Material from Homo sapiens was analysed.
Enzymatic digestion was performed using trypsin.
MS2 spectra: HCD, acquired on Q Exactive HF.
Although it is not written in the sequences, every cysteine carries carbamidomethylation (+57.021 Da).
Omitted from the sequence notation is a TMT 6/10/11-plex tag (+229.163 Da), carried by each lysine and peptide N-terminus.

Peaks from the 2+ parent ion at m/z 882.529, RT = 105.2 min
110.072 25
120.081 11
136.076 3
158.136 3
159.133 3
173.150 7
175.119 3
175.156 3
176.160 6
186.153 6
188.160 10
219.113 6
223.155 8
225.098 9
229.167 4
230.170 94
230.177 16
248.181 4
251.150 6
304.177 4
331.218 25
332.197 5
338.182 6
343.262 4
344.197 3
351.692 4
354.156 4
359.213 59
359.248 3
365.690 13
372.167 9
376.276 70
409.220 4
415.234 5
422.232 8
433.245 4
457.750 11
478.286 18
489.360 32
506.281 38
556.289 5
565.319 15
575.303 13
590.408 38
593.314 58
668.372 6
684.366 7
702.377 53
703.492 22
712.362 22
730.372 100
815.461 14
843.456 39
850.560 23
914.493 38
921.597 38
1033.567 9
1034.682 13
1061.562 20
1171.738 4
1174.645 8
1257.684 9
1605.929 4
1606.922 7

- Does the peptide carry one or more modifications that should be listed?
  The answer is no.

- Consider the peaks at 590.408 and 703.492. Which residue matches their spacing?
  The separation is 113.084, consistent with leucine or isoleucine (L/I) at residue mass 113.084.

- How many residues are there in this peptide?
  Length: 11 residues.

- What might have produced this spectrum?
  EFSHIAFLTIK (firm, 99%)

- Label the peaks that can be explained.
  y1 at 376.28; y2 at 489.36; y3 at 590.41; y4 at 703.49; y5 at 850.56; y6 at 921.60; y7 at 1034.68; y8 at 1171.74; b1 at 359.21; b2 at 506.28; b3 at 593.31; b4 at 730.37; b5 at 843.46; b5++ at 422.23; b6 at 914.49; b6++ at 457.75; b7 at 1061.56; b8 at 1174.65; y1-NH3 at 359.25; b3-H2O at 575.30; b4-H2O at 712.36; b9-H2O at 1257.68; a1 at 331.22; a2 at 478.29; a3 at 565.32; a4 at 702.38; a5 at 815.46; a7 at 1033.57; internal-AF at 219.11; internal-HI-CO at 223.16; internal-SH at 225.10; internal-HI at 251.15; internal-IAF at 332.20; internal-SHI at 338.18; internal-FSH-H2O at 354.16; internal-FSH at 372.17; internal-SHIA at 409.22; internal-AFLT at 433.25; Imm-H at 110.07; Imm-F at 120.08; tag ion at 230.17

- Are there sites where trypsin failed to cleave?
  Zero.

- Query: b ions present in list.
  b1, b2, b3, b4, b5, b6, b7 and b8.